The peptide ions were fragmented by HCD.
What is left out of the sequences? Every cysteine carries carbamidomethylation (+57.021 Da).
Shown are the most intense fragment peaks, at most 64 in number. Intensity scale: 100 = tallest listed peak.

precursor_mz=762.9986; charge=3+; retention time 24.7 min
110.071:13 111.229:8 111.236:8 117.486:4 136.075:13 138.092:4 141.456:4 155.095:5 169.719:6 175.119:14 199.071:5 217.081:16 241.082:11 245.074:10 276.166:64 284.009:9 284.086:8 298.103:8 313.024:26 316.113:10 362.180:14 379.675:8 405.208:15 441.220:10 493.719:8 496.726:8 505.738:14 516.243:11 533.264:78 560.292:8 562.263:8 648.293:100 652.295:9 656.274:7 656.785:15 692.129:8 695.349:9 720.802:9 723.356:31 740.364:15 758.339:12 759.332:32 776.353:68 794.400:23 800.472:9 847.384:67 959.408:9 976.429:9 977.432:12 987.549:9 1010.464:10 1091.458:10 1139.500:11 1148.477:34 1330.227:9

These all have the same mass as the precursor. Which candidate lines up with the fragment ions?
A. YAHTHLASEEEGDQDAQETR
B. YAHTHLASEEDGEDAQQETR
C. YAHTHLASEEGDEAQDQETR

Answer: C
For the b and y ions, the match counts are 14 for A, 16 for B and 19 for C.

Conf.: secure
Explained peaks: 110.071: immonium H | 136.075: immonium Y | 175.119: y(1) | 199.071: int. SE-18 | 217.081: int. SE | 245.074: int. DE | 276.166: y(2) | 298.103: int. EEG-18 | 316.113: int. EEG | 362.180: b(6)^2+ | 379.675: y(6)-18^2+ | 405.208: y(3) | 441.220: b(8)^2+ | 496.726: b(9)-18^2+ | 505.738: b(9)^2+ | 516.243: y(4)-17 | 533.264: y(4) | 648.293: y(5) | 656.274: b(12)^2+ | 720.802: b(13)^2+ | 723.356: b(6) | 758.339: y(6)-18 | 759.332: y(6)-17 | 776.353: y(6) | 794.400: b(7) | 847.384: y(7) | 959.408: y(8)-17 | 976.429: y(8) | 1010.464: b(9) | 1091.458: y(9) | 1139.500: b(10) | 1148.477: y(10)